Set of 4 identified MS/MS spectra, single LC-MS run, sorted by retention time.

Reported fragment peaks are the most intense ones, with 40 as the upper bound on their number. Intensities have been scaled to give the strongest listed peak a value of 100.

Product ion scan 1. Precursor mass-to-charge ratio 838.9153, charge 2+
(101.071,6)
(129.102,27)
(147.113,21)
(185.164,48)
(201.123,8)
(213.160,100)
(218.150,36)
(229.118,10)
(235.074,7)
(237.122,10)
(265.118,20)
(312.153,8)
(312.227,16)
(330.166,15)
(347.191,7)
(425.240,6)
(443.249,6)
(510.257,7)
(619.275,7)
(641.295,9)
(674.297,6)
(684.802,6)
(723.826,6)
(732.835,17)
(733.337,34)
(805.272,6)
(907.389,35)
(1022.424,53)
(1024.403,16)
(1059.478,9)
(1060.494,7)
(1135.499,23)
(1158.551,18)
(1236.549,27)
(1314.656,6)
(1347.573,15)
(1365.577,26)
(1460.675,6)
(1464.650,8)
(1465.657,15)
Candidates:
#1 VLVETLN[Deamidated]HEMYEAK: high
Ion assignments: 147.113 y1; 218.150 y2; 347.191 y3; 510.257 y4; 641.295 y5; 907.389 y7; 1022.424 y8; 1135.499 y9; 1236.549 y10; 1365.577 y11; 1464.650 y12; 732.835 y12++; 213.160 b2; 312.227 b3; 129.102 y1-H2O; 201.123 y2-NH3; 330.166 y3-NH3; 1347.573 y11-H2O; 674.297 y11-H2O++; 723.826 y12-H2O++; 185.164 a2; 229.118 internal VE; 443.249 internal LVET

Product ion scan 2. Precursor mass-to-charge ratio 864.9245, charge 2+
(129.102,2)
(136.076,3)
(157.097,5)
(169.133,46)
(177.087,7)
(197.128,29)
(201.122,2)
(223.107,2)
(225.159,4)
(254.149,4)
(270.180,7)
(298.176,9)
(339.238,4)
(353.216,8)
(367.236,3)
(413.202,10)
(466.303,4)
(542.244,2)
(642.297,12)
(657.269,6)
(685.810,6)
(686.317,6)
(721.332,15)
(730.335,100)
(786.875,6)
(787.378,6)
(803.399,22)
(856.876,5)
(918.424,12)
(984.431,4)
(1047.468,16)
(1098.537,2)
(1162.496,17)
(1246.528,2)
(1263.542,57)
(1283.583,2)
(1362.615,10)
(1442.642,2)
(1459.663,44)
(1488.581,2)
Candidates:
#1 VGIPVTDEN[Deamidated]GNRLGESA: high
Ion assignments: 177.087 y2; 803.399 y8; 918.424 y9; 1047.468 y10; 1162.496 y11; 1263.542 y12; 1362.615 y13; 1459.663 y14; 730.335 y14++; 786.875 y15++; 157.097 b2; 270.180 b3; 367.236 b4; 466.303 b5; 1442.642 y14-NH3; 721.332 y14-H2O++; 129.102 a2; 339.238 a4; 169.133 internal PV-CO; 197.128 internal PV; 201.122 internal VT; 298.176 internal PVT; 413.202 internal PVTD; 542.244 internal PVTDE; 657.269 internal PVTDEN[Deamidated]; 787.378 y15++ isotope

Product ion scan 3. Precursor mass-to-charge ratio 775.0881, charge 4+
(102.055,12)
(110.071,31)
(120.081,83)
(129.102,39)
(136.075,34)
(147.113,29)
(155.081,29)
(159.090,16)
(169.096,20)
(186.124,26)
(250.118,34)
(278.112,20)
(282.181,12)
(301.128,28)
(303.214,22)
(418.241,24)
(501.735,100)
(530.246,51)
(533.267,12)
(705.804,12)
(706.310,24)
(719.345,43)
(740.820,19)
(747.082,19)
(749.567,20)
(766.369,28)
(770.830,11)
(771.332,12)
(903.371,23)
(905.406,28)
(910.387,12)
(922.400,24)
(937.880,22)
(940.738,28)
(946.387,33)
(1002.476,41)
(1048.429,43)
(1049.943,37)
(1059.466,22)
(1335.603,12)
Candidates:
#1 NYGPGHGYDGEERAVSDSFGPGEWDDRK: fairly high
Ion assignments: 147.113 y1; 303.214 y2; 418.241 y3; 533.267 y4; 719.345 y5; 905.406 y7; 1002.476 y8; 501.735 y8++; 1059.466 y9; 530.246 y9++; 940.738 y26+++; 278.112 b2; 946.387 b18++; 1048.429 b20++; 129.102 y1-H2O; 937.880 b18-NH3++; 250.118 a2; 770.830 p-NH3++++; 155.081 internal GP; 102.055 imm(E); 110.071 imm(H); 120.081 imm(F); 136.075 imm(Y); 159.090 imm(W)

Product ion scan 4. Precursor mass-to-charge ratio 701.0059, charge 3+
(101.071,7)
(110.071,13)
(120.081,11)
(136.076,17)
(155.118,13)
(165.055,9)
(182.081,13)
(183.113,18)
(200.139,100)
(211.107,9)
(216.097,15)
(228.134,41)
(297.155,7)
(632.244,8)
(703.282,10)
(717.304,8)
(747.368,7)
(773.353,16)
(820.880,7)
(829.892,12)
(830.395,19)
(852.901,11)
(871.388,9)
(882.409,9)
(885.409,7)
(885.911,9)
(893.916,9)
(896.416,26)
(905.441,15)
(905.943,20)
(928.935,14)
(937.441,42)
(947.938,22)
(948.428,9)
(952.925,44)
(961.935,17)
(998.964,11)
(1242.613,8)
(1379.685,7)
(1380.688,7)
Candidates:
#1 NLSQILSDREEIAHNM[Oxidation]QS: fairly high
Ion assignments: 632.244 y5; 703.282 y6; 773.353 y13++; 829.892 y14++; 893.916 y15++; 937.441 y16++; 228.134 b2; 216.097 y2-H2O; 820.880 y14-H2O++; 885.409 y15-NH3++; 905.441 y16-CH4SO++; 928.935 y16-NH3++; 211.107 b2-NH3; 297.155 b3-H2O; 200.139 a2; 101.071 imm(Q); 110.071 imm(H); 830.395 y14++ isotope; 885.911 y15-NH3++ isotope; 905.943 y16-CH4SO++ isotope

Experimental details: The sample comes from Homo sapiens. Sample conditions: method: Q Exactive, LC-MS/MS. Fragmentation = HCD.